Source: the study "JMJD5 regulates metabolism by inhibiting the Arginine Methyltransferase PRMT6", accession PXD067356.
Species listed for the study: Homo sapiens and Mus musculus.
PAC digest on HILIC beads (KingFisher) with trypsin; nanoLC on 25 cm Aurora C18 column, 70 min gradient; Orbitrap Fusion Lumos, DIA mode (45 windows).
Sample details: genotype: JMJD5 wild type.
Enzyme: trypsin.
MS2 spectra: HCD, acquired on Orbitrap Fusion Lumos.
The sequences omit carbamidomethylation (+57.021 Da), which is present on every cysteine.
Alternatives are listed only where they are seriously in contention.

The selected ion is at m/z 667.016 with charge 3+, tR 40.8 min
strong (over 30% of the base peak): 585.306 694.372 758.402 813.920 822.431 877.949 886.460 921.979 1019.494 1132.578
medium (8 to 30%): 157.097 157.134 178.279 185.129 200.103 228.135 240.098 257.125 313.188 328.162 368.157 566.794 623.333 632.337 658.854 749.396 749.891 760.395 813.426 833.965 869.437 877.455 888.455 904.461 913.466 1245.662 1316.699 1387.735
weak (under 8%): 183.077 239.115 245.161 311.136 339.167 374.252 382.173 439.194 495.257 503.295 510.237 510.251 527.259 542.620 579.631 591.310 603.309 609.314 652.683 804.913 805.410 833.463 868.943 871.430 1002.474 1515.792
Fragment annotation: y3 (374.252), y4 (503.295), y5 (632.337), y6 (760.395), y7 (888.455), y8 (1019.494), y8 2+ (510.251), y9 (1132.578), y9 2+ (566.794), y10 (1245.662), y10 2+ (623.333), y11 (1316.699), y11 2+ (658.854), y12 (1387.735), y12 2+ (694.372), y13 (1515.792), y13 2+ (758.402), y14 2+ (822.431), y15 2+ (886.460), y15 3+ (591.310), y16 2+ (921.979), b1 (157.097), b2 (228.135), y7-NH3 (871.430), y8-NH3 (1002.474), y13-H2O 2+ (749.396), y13-NH3 2+ (749.891), y14-H2O 2+ (813.426), y14-NH3 2+ (813.920), y15-H2O 2+ (877.455), y15-NH3 2+ (877.949), y16-NH3 2+ (913.466), b3-NH3 (339.167), int(AL-CO) (157.134), int(AL) (185.129), int(AQ) (200.103), int(QQ) (257.125), int(AQQ) (328.162)
Call: (+43.01)-LAQQQAALLMQQEERAK
P(correct): 0.50
Competing matches: anything else, 0.50